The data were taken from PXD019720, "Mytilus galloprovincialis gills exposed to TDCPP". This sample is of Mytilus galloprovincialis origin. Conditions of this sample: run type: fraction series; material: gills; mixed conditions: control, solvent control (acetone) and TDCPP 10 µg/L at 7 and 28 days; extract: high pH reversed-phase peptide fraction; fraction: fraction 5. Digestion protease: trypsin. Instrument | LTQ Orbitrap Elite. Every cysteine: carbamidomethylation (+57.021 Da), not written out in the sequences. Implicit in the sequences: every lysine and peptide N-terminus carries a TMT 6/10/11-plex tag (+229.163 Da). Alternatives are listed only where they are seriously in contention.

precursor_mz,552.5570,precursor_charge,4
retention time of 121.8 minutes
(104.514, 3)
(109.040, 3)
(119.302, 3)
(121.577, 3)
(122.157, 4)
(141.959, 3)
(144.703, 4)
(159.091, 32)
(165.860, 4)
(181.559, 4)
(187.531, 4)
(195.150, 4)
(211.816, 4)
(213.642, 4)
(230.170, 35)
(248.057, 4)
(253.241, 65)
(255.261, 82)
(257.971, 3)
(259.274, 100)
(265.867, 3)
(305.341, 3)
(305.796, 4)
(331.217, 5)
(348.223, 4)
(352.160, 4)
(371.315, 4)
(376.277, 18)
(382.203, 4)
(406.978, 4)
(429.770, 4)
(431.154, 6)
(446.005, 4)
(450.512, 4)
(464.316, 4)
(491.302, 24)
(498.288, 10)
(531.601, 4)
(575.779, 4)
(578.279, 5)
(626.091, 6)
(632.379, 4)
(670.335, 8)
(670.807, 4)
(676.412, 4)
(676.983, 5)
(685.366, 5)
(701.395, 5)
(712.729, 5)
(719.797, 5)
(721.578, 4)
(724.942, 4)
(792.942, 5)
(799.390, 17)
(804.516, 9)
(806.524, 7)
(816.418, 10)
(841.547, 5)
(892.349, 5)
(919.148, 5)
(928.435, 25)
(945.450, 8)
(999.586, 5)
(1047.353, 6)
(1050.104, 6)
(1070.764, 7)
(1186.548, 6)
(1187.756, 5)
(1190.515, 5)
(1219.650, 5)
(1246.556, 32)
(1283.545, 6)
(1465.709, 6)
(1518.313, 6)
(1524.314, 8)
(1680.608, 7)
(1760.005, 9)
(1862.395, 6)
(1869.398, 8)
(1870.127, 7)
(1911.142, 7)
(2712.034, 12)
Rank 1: ERWDEWDLKDK
Confidence: confident, 99%
Modifications: only the fixed ones | Monoisotopic mass: 2206.1991 Da | Residues whose order the peaks leave open: E1-W3, W6-D7, L8-K9
Interpreted peaks: 376.28 -> y1 | 491.30 -> y2 | 701.40 -> b3 | 816.42 -> b4 | 945.45 -> b5 | 1246.56 -> b7 | 498.29 -> b2-NH3 | 799.39 -> b4-NH3 | 928.44 -> b5-NH3 | 331.22 -> a1 | 431.15 -> internal WDE | 159.09 -> immonium W | 230.17 -> intact tag